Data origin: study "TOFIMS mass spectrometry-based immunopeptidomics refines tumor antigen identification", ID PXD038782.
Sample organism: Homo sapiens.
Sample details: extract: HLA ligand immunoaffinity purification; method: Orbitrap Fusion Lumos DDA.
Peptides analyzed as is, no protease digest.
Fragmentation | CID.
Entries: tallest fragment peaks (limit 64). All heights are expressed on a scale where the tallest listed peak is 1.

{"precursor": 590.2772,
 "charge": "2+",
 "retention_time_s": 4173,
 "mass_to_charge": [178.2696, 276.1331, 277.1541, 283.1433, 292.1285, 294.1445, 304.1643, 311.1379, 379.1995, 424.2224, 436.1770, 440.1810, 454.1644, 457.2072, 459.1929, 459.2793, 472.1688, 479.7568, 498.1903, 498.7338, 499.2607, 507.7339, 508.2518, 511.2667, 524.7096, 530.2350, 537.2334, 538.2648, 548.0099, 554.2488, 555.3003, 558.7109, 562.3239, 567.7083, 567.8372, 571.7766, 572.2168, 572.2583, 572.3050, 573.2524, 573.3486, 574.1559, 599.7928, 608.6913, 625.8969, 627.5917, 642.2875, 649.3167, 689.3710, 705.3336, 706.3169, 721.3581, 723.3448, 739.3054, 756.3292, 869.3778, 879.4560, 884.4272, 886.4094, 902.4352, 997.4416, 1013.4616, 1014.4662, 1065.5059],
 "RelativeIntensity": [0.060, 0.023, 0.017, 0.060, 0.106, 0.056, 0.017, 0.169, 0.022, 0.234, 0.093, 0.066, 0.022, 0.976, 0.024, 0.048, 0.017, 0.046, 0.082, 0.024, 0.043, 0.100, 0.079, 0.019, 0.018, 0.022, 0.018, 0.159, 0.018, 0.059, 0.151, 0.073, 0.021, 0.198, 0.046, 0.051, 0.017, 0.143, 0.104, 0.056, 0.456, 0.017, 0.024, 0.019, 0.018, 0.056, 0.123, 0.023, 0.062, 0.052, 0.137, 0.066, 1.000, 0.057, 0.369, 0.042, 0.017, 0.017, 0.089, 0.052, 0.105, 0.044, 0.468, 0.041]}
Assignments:
y2-H2O 276.13
YI internal 277.15
a2 283.14
QY internal 292.13
y2 294.14
b2 311.14
b3 424.22
y3-NH3 440.18
y3 457.21
b4 538.26
y5 642.29
b6-H2O 705.33
b6-NH3 706.32
b6 723.34
y6-NH3 739.31
y6 756.33
b7-NH3 869.38
b7 886.41
b8-NH3 997.44
b8 1014.47
First choice: FYINGQYQF (near certain, 99%)
Formula: C58H74N12O15
Protein's organism: Homo sapiens
Neutral mass: 1178.540 Da
Residues whose order the peaks leave open: F1-Y2, G5-Q6